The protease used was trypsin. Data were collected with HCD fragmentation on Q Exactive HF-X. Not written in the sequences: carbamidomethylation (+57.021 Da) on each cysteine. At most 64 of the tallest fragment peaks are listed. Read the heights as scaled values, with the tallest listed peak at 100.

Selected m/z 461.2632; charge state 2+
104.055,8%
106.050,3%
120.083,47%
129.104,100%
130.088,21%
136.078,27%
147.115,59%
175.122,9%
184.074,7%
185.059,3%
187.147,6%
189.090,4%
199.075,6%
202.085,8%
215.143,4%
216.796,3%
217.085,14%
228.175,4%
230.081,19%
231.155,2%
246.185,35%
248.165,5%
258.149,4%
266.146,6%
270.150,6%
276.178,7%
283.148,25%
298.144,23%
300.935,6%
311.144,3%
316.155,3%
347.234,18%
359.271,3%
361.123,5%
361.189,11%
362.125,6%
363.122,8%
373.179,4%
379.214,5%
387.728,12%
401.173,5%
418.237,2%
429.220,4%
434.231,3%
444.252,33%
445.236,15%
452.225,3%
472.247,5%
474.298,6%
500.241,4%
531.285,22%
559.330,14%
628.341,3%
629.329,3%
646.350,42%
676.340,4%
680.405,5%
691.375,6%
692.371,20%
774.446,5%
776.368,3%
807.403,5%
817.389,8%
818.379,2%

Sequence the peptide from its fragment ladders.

Precursor m/z 461.2632 at 2+ works out to 920.512 Da neutral mass.

y ions: C-terminus first, starting mass water plus a proton (19.018):
y1 147.115: +128.097 = K
y2 246.185: +99.070 = V
y3 359.271: +113.086 = L/I
y4 474.298: +115.027 = D
y6 646.350: +172.052 = possibly D + G
y7 774.446: +128.096 = K
The last y ion falls 147.07 short of MH+, which corresponds to F

Take a proton (1.007) as the start and read the b series from the N-terminus:
b2 276.178: +275.171 = possibly F + K
b(n) 676.340: +400.162 = a stretch that the mass alone does not identify
Final b -> MH+ less water: 227.17 = possibly K + V

Sequence with mass gaps: FK[172.052 Da]DLVK. Read L as L or I.

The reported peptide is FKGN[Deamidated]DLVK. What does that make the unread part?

GN[Deamidated] weighs 172.048, for the gap of 172.052.
The whole peptide comes to 920.497 Da, against 920.512 measured.

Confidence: near certain, 98%
Fragment annotation: imm(F) 120.083, y1-H2O 129.104, y1-NH3 130.088, y1 147.115, y2-H2O 228.175, y2 246.185, b2 276.178, y3 359.271, y7-NH3 2+ 379.214, y7 2+ 387.728, GN[Deamidated]DL internal 401.173, y4 474.298, y6-H2O 628.341, y6-NH3 629.329, y6 646.350, b6 676.340, y7 774.446